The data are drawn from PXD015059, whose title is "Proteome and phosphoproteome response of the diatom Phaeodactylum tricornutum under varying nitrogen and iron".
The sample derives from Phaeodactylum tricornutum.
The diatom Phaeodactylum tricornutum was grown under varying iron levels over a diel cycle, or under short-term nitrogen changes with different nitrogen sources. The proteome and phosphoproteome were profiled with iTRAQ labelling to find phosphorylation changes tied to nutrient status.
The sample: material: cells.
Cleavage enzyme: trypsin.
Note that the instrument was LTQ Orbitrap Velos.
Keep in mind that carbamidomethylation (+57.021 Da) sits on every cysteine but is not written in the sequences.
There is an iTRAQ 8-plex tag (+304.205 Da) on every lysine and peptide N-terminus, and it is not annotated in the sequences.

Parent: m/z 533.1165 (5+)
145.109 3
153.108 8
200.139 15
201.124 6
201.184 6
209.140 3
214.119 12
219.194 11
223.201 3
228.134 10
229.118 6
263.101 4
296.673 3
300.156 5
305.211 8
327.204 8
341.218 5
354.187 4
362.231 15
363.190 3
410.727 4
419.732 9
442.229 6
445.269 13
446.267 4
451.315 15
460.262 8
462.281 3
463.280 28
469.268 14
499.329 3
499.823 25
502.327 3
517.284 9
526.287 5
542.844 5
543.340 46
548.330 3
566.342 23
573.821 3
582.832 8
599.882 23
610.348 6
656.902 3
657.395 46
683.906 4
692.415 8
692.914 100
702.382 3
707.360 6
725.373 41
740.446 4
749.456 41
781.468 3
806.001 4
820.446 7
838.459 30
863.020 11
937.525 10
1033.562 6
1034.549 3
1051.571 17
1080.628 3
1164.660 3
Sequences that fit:
1. GTFDLVNILADLSKDK (99%)
Mods: only the fixed ones
Molecular formula: C99[13C]21H201N28[15N]3O35
Intensity explained: 82%
Backbone bonds with an ion: 15 of 15
Protein match: Phosphoglycerate kinase (PGK1, Q9M7P7)
Taxon: Phaeodactylum tricornutum
Fragment annotation: 200.139: internal-NI-CO, 201.124: internal-LS, 214.119: internal-VN, 228.134: internal-NI, 229.118: internal-DL, 263.101: internal-FD, 300.156: internal-LAD, 305.211: tag ion, 327.204: internal-LVN, 341.218: internal-NIL, 362.231: b1, 442.229: internal-DLVN, 445.269: b2-H2O, 451.315: y1, 462.281: y7^3, 463.280: b2, 499.823: y3^2, 543.340: y4^2, 548.330: y2-H2O, 566.342: y2, 599.882: y5^2, 610.348: b3, 657.395: y6^2, 683.906: y7-H2O^2, 692.914: y7^2, 707.360: b4-H2O, 725.373: b4, 740.446: y8-H2O^2, 749.456: y8^2, 806.001: y9^2, 820.446: b5-H2O, 838.459: b5, 863.020: y10^2, 937.525: b6, 1033.562: b7-H2O, 1034.549: b7-NH3, 1051.571: b7, 1164.660: b8